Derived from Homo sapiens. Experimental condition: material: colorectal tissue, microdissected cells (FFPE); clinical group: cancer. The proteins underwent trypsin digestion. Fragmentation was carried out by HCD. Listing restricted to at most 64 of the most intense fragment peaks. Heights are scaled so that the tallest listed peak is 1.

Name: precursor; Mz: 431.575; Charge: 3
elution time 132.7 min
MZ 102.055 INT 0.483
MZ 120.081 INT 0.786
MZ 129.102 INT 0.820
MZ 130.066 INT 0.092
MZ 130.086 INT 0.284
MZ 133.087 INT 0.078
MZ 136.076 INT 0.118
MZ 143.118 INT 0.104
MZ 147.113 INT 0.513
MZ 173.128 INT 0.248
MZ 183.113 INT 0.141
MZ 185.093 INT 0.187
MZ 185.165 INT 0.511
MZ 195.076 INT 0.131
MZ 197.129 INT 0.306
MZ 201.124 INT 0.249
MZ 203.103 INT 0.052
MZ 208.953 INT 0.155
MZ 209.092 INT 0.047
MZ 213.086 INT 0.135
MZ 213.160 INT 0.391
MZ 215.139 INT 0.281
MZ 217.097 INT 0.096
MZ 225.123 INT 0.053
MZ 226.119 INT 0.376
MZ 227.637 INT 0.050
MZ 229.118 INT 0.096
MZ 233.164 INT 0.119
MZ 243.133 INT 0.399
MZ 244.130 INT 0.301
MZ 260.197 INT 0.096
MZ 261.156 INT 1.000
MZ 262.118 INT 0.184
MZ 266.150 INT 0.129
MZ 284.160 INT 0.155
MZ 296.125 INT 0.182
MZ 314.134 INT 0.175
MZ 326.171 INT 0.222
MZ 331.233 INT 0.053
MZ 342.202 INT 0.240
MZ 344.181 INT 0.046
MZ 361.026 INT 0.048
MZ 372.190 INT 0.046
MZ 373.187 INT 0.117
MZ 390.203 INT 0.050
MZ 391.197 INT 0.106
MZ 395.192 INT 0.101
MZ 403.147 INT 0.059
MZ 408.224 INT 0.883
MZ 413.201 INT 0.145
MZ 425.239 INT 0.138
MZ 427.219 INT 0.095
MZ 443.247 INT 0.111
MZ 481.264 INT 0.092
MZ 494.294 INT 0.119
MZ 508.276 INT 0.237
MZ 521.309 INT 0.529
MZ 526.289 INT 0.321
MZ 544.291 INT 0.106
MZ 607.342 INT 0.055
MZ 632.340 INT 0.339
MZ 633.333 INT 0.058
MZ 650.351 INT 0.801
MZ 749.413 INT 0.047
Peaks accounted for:
y2	261.156
y3	408.224
y1-H2O	129.102
y5	650.351
F immonium	120.081
y4	521.309
y1	147.113
a2	185.165
E immonium	102.055
internal LE	243.133
b2	213.160
y5-H2O	632.340
b5-H2O	526.289
y2-NH3	244.130
y1-NH3	130.086
internal LE-CO	215.139
internal TV	201.124
internal TV-CO	173.128
b3	342.202
internal LET-H2O	326.171
internal TT-H2O	185.093
internal FN	262.118
internal TV-H2O	183.113
b4-H2O	425.239
b4	443.247
y3-NH3	391.197
internal VE	229.118
internal LE-H2O	225.123
internal TT	203.103
internal EIF	390.203
y6	749.413
internal LET	344.181
internal EIF-H2O	372.190
Candidates:
- VLETTVEIFNK (99%)
Modified residues: none
Elemental formula: C59H97N13O19
Monoisotopic mass: 1291.7024 Da
Bond coverage: 9 of 10
Source protein: Vacuolar protein sorting-associated protein 35 (VPS35, Q96QK1)
Location: 372-382
Taxon: Homo sapiens
Measured neutral mass: 1291.703 Da
Residues whose order the peaks leave open: V1-L2